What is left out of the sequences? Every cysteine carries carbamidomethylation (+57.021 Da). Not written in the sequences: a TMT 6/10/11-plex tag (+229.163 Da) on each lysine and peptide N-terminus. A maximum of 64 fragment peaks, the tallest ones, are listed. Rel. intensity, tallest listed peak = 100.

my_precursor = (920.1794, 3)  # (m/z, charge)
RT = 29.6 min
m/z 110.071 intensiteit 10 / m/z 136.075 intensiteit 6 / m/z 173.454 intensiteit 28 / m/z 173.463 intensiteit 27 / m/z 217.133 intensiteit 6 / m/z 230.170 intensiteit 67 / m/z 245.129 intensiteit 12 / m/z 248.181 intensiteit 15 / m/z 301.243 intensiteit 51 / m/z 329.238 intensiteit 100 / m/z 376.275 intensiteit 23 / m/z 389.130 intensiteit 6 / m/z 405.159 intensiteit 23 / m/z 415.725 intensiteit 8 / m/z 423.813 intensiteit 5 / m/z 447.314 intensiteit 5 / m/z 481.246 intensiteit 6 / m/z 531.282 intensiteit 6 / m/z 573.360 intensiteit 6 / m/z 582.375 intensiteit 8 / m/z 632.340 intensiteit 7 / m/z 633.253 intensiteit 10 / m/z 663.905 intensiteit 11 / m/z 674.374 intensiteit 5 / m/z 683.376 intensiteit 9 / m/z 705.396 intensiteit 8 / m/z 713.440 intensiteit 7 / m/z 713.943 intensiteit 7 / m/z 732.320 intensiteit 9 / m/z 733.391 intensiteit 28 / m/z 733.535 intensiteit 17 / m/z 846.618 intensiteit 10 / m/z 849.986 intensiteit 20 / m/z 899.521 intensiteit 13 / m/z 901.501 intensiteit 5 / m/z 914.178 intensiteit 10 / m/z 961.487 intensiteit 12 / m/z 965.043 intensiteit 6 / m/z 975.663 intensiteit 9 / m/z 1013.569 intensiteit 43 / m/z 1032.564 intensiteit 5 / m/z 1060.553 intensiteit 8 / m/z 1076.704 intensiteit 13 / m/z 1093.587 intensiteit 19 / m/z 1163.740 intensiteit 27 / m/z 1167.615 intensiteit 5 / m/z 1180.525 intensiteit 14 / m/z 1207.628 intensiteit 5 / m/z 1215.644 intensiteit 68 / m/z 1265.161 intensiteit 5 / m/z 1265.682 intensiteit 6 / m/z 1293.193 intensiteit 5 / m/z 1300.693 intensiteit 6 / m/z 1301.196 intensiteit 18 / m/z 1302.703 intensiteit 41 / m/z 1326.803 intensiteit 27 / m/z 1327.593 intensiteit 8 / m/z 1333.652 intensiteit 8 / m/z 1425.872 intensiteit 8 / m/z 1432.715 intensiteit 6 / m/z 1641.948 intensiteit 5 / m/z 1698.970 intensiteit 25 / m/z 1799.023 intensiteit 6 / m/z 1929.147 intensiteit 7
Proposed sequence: VPFCPMVGSEVYSTEIKK
Estimated confidence: 99%
PTMs: only the fixed ones; Calculated mass: 2757.5054 Da; Precursor error: +4.0 ppm; Matched intensity: 75%; Backbone bonds with an ion: 15 of 17; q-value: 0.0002; Organism: Homo sapiens
Labelled peaks: y1 at 376.275 | y2 at 733.535 | y3 at 846.618 | y3(2+) at 423.813 | y4 at 975.663 | y5 at 1076.704 | y6 at 1163.740 | y6(2+) at 582.375 | y7 at 1326.803 | y7(2+) at 663.905 | y8 at 1425.872 | y8(2+) at 713.440 | y10 at 1641.948 | y11 at 1698.970 | y11(2+) at 849.986 | y12(2+) at 899.521 | y13(2+) at 965.043 | y14(2+) at 1013.569 | y15(2+) at 1093.587 | y17(2+) at 1215.644 | b1 at 329.238 | b3 at 573.360 | b4 at 733.391 | b6 at 961.487 | b7 at 1060.553 | b10 at 1333.652 | b11 at 1432.715 | a1 at 301.243 | a4 at 705.396 | a7 at 1032.564 | parent-H2O(3+) at 914.178 | int(PF-CO) at 217.133 | int(PF) at 245.129 | int(CPM) at 389.130 | int(PFC) at 405.159 | int(PFCPM) at 633.253 | int(PFCPMV) at 732.320 | immonium Y at 136.075 | tag ion at 230.170 | y8(2+) 13C at 713.943

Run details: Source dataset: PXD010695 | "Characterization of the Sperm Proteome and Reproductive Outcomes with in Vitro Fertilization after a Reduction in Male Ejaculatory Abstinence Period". Derived from Homo sapiens. Conditions of this sample: material: sperm from semen; clinical group: normal. Enzyme: trypsin. Instrument and fragmentation method: Orbitrap Fusion, HCD.